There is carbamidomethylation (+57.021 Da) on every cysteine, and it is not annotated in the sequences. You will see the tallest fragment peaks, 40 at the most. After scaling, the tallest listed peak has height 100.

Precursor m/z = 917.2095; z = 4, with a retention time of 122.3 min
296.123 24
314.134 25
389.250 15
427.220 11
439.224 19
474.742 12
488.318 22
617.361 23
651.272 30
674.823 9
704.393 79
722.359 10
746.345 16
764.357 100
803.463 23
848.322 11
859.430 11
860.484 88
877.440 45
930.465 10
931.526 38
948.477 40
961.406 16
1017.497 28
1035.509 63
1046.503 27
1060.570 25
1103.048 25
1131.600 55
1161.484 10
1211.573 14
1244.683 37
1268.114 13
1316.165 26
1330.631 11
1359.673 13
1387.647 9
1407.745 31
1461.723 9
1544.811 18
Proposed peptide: HPETGEIIASPDTLITEDMAHYIAEAGVSEVTIR
Match confidence: 99%
Modifications: none | Molecular formula: C159H253N41O56S | Intensity explained: 93% | Cleavages seen: 20 of 33 | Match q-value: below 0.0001 | Order not shown by the fragments: H1-E6, P11-T13, T16-A20, T32-R34
Peak labels: y3 389.250, y4 488.318, y5 617.361, y6 704.393, y7 803.463, y8 860.484, y9 931.526, y10 1060.570, y11 1131.600, y12 1244.683, y13 1407.745, y14 1544.811, y19++ 1046.503, y20++ 1103.048, y25++ 1359.673, y26+++ 930.465, b6 651.272, b7 764.357, b8 877.440, b8++ 439.224, b9 948.477, b9++ 474.742, b10 1035.509, b13++ 674.823, b14 1461.723, b22++ 1211.573, b23++ 1268.114, b7-H2O 746.345, b8-H2O 859.430, b10-H2O 1017.497, b13-H2O 1330.631, b14-H2O++ 722.359, int(PDT-H2O) 296.123, int(PDT) 314.134, int(PDTL) 427.220

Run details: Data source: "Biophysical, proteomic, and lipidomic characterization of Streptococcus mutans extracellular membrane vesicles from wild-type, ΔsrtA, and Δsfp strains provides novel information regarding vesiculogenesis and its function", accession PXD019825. Species sampled: Streptococcus mutans serotype C. Conditions of this sample: material: cytoplasmic membrane; medium: Terleckyj defined medium; genotype: sfp deletion. Cleaved with trypsin. MS instrument: Q Exactive HF.